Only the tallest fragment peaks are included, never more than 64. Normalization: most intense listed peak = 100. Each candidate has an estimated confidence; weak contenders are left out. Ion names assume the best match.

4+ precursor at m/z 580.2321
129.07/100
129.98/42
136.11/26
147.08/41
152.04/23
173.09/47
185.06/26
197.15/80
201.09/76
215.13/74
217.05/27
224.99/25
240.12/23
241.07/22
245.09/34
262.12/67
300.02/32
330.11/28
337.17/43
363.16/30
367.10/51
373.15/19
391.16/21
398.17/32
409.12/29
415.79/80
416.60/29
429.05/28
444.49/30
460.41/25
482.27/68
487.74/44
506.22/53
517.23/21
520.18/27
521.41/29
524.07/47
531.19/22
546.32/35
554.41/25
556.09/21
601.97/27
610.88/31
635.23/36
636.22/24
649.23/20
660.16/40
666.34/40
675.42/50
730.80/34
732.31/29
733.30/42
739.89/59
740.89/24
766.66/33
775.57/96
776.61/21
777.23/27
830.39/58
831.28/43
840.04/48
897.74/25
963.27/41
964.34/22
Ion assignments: 129.07 -> y1-H2O | 147.08 -> y1 | 215.13 -> a2 | 224.99 -> b2-H2O | 262.12 -> y2 | 373.15 -> y3-H2O | 391.16 -> y3 | 517.23 -> y13+++ | 520.18 -> y4 | 546.32 -> y9++ | 556.09 -> parent-H3PO4++++ | 610.88 -> y10++ | 649.23 -> y5 | 675.42 -> y11++ | 739.89 -> y12++ | 775.57 -> y13++ | 777.23 -> y6 | 840.04 -> y14++ | 897.74 -> y15++ | 963.27 -> y8
Interpretation: EIS[Phospho]DDEAEEEKGEKEEEDK
Estimated confidence: 0.99
PTMs: phosphorylation on S3
Molecular formula: C89H141N22O48P
Calculated monoisotopic mass: 2316.9006 Da
Mass error: -0.6 ppm
Share of listed intensity explained: 34%
Protein: Heat shock protein HSP 90-beta (Hsp90ab1, P11499)
Protein positions: 224-242
Observed mass: 2316.899 Da
Order not shown by the fragments: E1-D4, G12-E13

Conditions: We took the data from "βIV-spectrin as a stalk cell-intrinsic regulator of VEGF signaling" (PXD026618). The sample under study is from Mus musculus. Experimental condition: material: endothelial cells; extract: phosphopeptide enrichment, TiO2. The instrument was Orbitrap Fusion Lumos. Fragment masses are of low resolution, good to about 0.5 m/z.